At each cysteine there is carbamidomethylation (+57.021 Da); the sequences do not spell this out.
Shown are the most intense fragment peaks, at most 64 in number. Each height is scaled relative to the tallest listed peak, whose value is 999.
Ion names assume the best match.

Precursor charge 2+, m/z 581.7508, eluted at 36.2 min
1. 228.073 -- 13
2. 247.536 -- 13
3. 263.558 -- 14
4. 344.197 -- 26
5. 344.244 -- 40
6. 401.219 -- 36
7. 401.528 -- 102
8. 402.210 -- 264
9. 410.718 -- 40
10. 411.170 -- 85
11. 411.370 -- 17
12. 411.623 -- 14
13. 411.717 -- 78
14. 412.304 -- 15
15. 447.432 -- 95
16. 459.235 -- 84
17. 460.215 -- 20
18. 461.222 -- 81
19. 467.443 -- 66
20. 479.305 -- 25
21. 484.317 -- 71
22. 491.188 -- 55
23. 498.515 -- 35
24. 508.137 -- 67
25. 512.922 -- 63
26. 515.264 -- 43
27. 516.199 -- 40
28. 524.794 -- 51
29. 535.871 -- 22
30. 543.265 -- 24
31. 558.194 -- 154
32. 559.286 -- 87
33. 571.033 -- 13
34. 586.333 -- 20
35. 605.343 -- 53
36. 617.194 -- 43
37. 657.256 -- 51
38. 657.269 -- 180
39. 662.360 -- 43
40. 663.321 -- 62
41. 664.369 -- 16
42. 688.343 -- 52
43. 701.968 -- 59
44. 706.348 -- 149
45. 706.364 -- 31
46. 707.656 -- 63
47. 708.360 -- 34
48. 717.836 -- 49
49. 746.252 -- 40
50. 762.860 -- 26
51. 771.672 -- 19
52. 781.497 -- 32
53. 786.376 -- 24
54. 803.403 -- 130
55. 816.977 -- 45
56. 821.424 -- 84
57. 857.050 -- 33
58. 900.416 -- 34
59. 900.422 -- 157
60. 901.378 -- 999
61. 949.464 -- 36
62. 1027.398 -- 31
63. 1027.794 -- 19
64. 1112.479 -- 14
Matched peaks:
m/z 558.194: y4
m/z 657.256: y5 +V
m/z 901.378: y7 +PF
m/z 460.215: y4-98
m/z 559.286: y5-98
m/z 706.348: y6-98
m/z 803.403: y7-98
m/z 402.210: y7-98^2+
m/z 459.235: y8-98^2+
m/z 688.343: b6-98
m/z 344.197: internal PFV
Peptide matches:
- FNPFVT[Phospho]SDR (0.90)
- FNPFVTS[Phospho]DR (0.05)
Chemical formula: C49H72N13O18P | Calculated monoisotopic mass: 1161.4856 Da | Matched intensity: 45% | Residues the ladder does not order: F1-N2, P3-F4, T6-R9

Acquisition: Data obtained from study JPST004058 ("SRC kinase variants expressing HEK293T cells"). Sample from Homo sapiens. Recorded for this sample: strain: HEK293T; material: cell lysate; extract: TiO2 phosphopeptide enrichment. Proteolysis: trypsin.